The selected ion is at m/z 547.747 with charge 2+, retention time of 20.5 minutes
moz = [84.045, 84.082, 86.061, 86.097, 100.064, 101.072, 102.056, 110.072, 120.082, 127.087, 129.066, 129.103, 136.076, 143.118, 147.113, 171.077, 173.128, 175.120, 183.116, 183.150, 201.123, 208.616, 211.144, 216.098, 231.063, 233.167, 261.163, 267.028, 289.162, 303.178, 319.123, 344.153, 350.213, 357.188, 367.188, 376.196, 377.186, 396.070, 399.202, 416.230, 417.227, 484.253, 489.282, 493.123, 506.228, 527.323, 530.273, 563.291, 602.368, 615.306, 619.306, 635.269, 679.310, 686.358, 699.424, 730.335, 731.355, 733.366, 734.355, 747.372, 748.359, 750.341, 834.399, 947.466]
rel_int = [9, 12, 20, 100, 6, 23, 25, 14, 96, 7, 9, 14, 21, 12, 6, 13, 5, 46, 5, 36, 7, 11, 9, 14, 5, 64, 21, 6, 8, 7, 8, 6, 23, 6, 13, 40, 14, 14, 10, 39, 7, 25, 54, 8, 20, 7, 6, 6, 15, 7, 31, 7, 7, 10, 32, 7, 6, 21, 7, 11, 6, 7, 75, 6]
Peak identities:
| m/z | ion |
|---|---|
| 175.120 | y1 +R |
| 289.162 | y2 +N |
| 376.196 | y3 +S |
| 489.282 | y4 +L |
| 602.368 | y5 +I |
| 699.424 | y6 +P |
| 350.213 | y6^2+ |
| 267.028 | b2 +C(+47.98)D |
| 396.070 | b3 +E |
| 493.123 | b4 +P |
| 84.045 | immonium E-18 |
| 86.097 | immonium L/I |
| 102.056 | immonium E |
Candidate: C(+47.98)DEPILSNR - very likely
Calculated mass: 1093.4710 Da; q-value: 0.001; Protein match: Phosphatidylethanolamine-binding protein 1 (PEBP1, P30086); Taxon: Homo sapiens; Precursor neutral mass: 1093.479 Da

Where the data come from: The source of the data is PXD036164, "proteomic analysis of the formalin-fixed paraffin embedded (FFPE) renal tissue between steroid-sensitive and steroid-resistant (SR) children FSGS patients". The biological material was derived from Homo sapiens. Sample conditions: material: kidney biopsy, formalin-fixed paraffin-embedded; clinical group: focal segmental glomerulosclerosis (children). Enzyme: trypsin. Instrument: Q Exactive HF (fragmentation by HCD).